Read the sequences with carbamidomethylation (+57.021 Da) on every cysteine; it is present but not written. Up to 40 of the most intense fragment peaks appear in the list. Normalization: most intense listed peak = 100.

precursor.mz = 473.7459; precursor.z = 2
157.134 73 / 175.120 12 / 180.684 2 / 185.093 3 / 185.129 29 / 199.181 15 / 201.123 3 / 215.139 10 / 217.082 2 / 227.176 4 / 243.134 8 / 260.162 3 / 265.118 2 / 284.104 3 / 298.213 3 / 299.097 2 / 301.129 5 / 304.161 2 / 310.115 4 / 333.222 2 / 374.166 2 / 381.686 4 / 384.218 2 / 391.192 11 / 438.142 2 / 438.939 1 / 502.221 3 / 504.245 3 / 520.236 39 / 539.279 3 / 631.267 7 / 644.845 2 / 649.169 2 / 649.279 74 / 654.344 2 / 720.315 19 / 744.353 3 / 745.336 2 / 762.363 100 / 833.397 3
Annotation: 175.120 y1 +R, 304.161 y2 +E, 391.192 y3 +S, 520.236 y4 +E, 649.279 y5 +E, 762.363 y6 +I, 381.686 y6++, 185.129 b2 +AI, 298.213 b3 +I, 374.166 y3-NH3, 502.221 y4-H2O, 631.267 y5-H2O, 744.353 y6-H2O, 745.336 y6-NH3, 157.134 a2, 199.181 II-CO internal, 215.139 IE-CO internal, 217.082 ES internal, 227.176 II internal, 243.134 IE internal
Possible sequences: {"AIIEESER": 0.99}
Modified residues: none
Chemical formula: C39H67N11O16
Calculated monoisotopic mass: 945.4767 Da
Matched intensity: 86%
Bonds covered: 6 of 7
Taxon: Aquifex aeolicus

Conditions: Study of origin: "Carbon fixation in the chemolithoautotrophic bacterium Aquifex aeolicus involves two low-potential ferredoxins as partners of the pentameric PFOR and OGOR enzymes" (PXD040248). Sample: Aquifex aeolicus. The digesting enzyme was trypsin. Fragmentation was carried out by HCD, with Q Exactive as the instrument.